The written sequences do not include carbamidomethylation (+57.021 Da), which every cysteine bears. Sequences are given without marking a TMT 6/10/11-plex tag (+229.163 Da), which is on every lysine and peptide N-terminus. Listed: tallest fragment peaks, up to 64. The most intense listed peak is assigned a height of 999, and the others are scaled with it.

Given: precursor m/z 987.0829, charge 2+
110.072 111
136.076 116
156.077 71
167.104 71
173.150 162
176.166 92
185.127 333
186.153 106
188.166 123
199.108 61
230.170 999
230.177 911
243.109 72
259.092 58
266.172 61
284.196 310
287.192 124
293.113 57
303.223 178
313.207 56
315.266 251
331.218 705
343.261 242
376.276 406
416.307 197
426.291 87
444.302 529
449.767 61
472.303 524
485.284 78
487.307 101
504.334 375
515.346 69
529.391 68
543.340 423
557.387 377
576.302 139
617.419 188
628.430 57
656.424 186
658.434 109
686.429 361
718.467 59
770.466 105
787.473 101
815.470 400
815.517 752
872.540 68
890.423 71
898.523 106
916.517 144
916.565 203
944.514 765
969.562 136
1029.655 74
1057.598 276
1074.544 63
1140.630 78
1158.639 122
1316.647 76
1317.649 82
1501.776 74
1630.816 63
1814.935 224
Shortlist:
#1 TILEEEITPTIQK - 99%
Molecular formula: C83[13C]8H155N17[15N]2O28
Monoisotopic mass: 1972.1498 Da
Explained intensity: 57%
Bond coverage: 12 of 12
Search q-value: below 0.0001
Source protein: Structural maintenance of chromosomes protein 2 (SMC2, O95347)
Residues: 197-209
Precursor neutral mass: 1972.151 Da
Labelled peaks:
110.072 111 ?
136.076 116 ?
156.077 71 ?
167.104 71 ?
173.150 162 ?
176.166 92 ?
185.127 333 ?
186.153 106 ?
188.166 123 ?
199.108 61 internal-TP
230.170 999 intact tag
230.177 911 ?
243.109 72 ?
259.092 58 internal-EE
266.172 61 ?
284.196 310 ?
287.192 124 ?
293.113 57 ?
303.223 178 a1
313.207 56 ?
315.266 251 ?
331.218 705 b1
343.261 242 ?
376.276 406 y1
416.307 197 a2
426.291 87 b2-H2O
444.302 529 b2
449.767 61 ?
472.303 524 ?
485.284 78 ?
487.307 101 y2-NH3
504.334 375 y2
515.346 69 ?
529.391 68 a3
543.340 423 ?
557.387 377 b3
576.302 139 ?
617.419 188 y3
628.430 57 ?
656.424 186 ?
658.434 109 a4
686.429 361 b4
718.467 59 y4
770.466 105 ?
787.473 101 a5
815.470 400 b5
815.517 752 y5
872.540 68 ?
890.423 71 ?
898.523 106 ?
916.517 144 a6
916.565 203 y6
944.514 765 b6
969.562 136 ?
1029.655 74 y7
1057.598 276 b7
1074.544 63 ?
1140.630 78 b8-H2O
1158.639 122 b8
1316.647 76 ?
1317.649 82 ?
1501.776 74 ?
1630.816 63 ?
1814.935 224 ?

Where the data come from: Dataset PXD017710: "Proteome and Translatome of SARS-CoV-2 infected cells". The material is from Homo sapiens. The sample: run type: fraction series; material: cells; fraction: 3. Peptides were generated by digestion with trypsin. Mass spectrometer Q Exactive HF, fragmentation HCD.